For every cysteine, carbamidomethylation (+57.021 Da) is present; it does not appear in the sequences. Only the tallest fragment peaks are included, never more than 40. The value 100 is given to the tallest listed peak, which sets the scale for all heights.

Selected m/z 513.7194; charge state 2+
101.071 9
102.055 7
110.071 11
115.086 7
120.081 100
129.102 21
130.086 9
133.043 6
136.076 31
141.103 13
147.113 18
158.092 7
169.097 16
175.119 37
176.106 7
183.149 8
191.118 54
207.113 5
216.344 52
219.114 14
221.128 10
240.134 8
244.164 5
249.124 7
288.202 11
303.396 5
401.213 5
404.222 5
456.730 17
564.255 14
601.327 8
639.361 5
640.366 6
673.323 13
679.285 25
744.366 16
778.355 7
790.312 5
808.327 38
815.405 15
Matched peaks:
- 101.071: immonium Q
- 102.055: immonium E
- 120.081: immonium F
- 133.043: immonium C(cam)
- 158.092: y1-17
- 175.119: y1
- 191.118: a2
- 219.114: b2
- 404.222: y3
- 564.255: y4
- 679.285: y5
- 790.312: y6-18
- 808.327: y6
Matches:
* AFEDCQTR (confident)
Modifications: only the fixed ones | Calculated monoisotopic mass: 1025.4236 Da | Mass error: +0.6 ppm | Bonds covered: 5 of 7 | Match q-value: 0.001 | From protein: Mucin-2 (Muc2, Q80Z19) | Residues: 231-238 | Species: Mus musculus | Precursor neutral mass: 1025.424 Da | Peptide ends: one end was not made by the enzyme

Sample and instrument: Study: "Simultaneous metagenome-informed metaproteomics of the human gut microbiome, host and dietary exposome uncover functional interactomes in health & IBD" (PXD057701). Species listed for the study: Homo sapiens and Mus musculus. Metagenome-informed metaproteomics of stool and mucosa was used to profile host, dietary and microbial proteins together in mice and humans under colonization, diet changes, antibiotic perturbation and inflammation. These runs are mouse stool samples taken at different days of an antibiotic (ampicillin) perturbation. The protease used was trypsin. Tandem mass spectra were obtained by HCD.